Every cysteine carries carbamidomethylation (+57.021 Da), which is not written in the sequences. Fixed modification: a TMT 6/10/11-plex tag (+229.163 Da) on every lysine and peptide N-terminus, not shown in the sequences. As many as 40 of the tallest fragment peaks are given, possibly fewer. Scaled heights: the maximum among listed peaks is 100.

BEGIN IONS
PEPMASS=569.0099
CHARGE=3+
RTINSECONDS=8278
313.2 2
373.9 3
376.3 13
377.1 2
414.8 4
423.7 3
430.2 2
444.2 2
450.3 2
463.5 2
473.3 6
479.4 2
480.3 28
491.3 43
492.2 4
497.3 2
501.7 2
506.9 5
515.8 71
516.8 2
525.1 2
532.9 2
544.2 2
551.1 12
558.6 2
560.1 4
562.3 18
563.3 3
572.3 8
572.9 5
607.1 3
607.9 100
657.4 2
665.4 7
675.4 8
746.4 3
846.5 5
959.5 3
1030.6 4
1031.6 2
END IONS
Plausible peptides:
#1 DISSTLIALADK: almost certain, 99%
Modifications: only the fixed ones
Molecular formula: C70[13C]8H135N15[15N]2O24
Precursor mass error: +0.2 ppm
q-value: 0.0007
Taxon: Homo sapiens
Neutral mass: 1704.008 Da
Stretches of unproven order: D1-L6
Identified fragments:
607.9 → b10 2+
515.8 → b8 2+
491.3 → y2
480.3 → b7 2+
562.3 → y3
376.3 → y1
675.4 → y4
665.4 → b11 2+
473.3 → y2-H2O
506.9 → b8-H2O 2+
846.5 → b6
492.2 → y2 M+1
1030.6 → b8
414.8 → b6-H2O 2+
746.4 → y5
423.7 → b6 2+
959.5 → b7
373.9 → y5 2+
544.2 → y3-H2O
377.1 → y1 M+1
1031.6 → b8 M+1

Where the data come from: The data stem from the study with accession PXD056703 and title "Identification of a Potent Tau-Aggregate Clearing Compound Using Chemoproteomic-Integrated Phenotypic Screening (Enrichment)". Species: Homo sapiens. Sample details: strain: SH-SY5Y; material: cell lysate; extract: streptavidin enrichment of probe-labelled proteins. Peptides were produced with trypsin as the protease. The instrument in this experiment was Orbitrap Fusion Lumos; ions were fragmented by CID. Fragment masses are of low resolution, good to about 0.5 m/z.